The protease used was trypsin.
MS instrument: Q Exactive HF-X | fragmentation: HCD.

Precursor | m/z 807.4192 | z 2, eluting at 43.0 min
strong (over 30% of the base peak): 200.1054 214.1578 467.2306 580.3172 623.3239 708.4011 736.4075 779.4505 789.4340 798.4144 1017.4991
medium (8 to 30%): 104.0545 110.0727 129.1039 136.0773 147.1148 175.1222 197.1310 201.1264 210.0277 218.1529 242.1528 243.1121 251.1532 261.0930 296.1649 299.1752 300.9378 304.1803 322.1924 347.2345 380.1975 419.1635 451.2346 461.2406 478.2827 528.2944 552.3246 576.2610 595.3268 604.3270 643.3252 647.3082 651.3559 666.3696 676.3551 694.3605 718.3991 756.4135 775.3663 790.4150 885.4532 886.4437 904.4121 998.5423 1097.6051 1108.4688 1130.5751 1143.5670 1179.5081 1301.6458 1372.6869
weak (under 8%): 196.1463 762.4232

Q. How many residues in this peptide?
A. The peptide is 15 residues long.

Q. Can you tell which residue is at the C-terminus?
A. Residue: lysine (K).

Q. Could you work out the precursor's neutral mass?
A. First m/z − 1.00728, then × 2: 1612.824 Da.

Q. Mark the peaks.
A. 214.1578 is a2, 580.3172 is b6-NH3, 1017.4991 is y9, 798.4144 is precursor-H2O++, 467.2306 is b5-NH3, 904.4121 is y8, 461.2406 is y4, 242.1528 is b2, 1372.6869 is y13, 129.1039 is y1-H2O, 647.3082 is y6, 243.1121 is int(AGN), 296.1649 is b3-NH3, 201.1264 is y2-NH3, 147.1148 is y1, 775.3663 is y7, 1130.5751 is y10, 1301.6458 is y12, 218.1529 is y2

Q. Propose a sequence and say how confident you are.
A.
  QIAGNILEQAN(deam)NEAK: secure, 98%

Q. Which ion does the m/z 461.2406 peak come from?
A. The ion y4 gives the peak at m/z 461.2406; it corresponds to the last 4 residues (NEAK), charge 1+.